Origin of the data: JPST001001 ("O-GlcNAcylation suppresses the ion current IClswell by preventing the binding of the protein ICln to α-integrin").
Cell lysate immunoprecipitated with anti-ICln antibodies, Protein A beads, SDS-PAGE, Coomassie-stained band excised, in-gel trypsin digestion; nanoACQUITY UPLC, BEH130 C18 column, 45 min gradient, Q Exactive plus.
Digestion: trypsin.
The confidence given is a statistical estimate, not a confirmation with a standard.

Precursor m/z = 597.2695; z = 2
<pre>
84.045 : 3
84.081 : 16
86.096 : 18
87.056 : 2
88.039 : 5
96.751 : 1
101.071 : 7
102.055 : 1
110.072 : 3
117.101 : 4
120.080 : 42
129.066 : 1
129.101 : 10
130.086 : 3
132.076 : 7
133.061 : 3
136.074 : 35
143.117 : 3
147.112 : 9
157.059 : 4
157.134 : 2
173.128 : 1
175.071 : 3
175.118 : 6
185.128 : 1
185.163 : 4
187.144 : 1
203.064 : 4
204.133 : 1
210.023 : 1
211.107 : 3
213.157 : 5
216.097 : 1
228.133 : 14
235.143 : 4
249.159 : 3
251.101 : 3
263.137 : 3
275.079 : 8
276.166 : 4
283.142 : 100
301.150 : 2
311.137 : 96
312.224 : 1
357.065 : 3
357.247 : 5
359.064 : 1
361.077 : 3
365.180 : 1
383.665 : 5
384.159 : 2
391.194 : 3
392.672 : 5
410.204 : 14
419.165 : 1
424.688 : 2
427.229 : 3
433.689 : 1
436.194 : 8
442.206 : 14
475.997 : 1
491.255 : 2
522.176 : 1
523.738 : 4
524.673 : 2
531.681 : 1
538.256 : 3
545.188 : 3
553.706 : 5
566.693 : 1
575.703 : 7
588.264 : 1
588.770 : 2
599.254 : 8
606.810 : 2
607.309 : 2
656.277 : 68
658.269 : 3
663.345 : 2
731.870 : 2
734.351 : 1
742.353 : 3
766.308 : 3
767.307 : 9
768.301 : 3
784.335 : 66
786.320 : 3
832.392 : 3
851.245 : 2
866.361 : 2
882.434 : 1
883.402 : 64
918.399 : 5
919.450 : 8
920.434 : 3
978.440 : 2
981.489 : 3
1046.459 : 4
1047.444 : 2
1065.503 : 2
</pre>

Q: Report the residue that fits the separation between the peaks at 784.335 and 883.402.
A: It works out to 99.067, which fits valine (V) (residue mass 99.068).

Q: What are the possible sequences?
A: FYVQGYC[Carbamidomethyl]TR
Posterior probability: 99%
Other candidates: none close

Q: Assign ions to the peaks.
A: 175.118 = y1, 276.166 = y2, 436.194 = y3, 599.254 = y4, 656.277 = y5, 784.335 = y6, 392.672 = y6^2+, 883.402 = y7, 442.206 = y7^2+, 1046.459 = y8, 523.738 = y8^2+, 311.137 = b2, 410.204 = b3, 538.256 = b4, 419.165 = y3-NH3, 767.307 = y6-NH3, 383.665 = y6-H2O^2+, 384.159 = y6-NH3^2+, 433.689 = y7-NH3^2+, 283.142 = a2, 588.264 = prec-H2O^2+, 228.133 = int VQ, 235.143 = int YV-CO, 263.137 = int YV, 391.194 = int YVQ, 101.071 = imm(Q), 120.080 = imm(F), 136.074 = imm(Y)